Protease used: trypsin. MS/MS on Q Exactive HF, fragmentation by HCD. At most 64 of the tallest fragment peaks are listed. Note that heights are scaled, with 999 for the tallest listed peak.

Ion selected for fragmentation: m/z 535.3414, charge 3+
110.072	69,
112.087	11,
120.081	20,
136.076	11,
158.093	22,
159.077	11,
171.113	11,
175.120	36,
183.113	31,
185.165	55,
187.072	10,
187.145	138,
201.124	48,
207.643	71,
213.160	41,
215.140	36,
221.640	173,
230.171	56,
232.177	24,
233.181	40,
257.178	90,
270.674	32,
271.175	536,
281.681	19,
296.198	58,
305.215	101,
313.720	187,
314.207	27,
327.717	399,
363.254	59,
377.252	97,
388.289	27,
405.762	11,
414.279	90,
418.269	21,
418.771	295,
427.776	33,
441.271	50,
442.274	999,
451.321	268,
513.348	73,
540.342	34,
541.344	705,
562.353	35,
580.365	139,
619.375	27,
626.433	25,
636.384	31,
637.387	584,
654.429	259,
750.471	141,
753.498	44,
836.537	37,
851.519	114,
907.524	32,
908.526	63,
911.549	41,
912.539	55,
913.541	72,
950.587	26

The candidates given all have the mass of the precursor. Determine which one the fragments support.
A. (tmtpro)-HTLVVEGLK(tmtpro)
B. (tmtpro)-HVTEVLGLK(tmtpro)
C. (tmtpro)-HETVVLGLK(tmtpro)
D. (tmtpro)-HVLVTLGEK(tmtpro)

D ((tmtpro)-HVLVTLGEK(tmtpro)). Number of matched b and y ions: 5 for A, 5 for B, 3 for C and 15 for D.

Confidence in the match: confident, 99%
Fragment assignments: y1 451.321 | y2 580.365 | y3 637.387 | y4 750.471 | y5 851.519 | y6 950.587 | b1 442.274 | b1^2 221.640 | b2 541.344 | b2^2 271.175 | b3 654.429 | b3^2 327.717 | b4 753.498 | b4^2 377.252 | b5^2 427.776 | y2-H2O 562.353 | y2-H2O^2 281.681 | y3-H2O 619.375 | b5-H2O 836.537 | b5-H2O^2 418.771 | a1 414.279 | a2 513.348 | a3 626.433 | GE-CO internal 159.077 | LG internal 171.113 | VT-H2O internal 183.113 | VL-CO internal 185.165 | GE internal 187.072 | TL-CO internal 187.145 | VT internal 201.124 | VL internal 213.160 | TL internal 215.140 | LVT-H2O internal 296.198 | LVT internal 314.207 | immonium H 110.072 | cleaved tag 305.215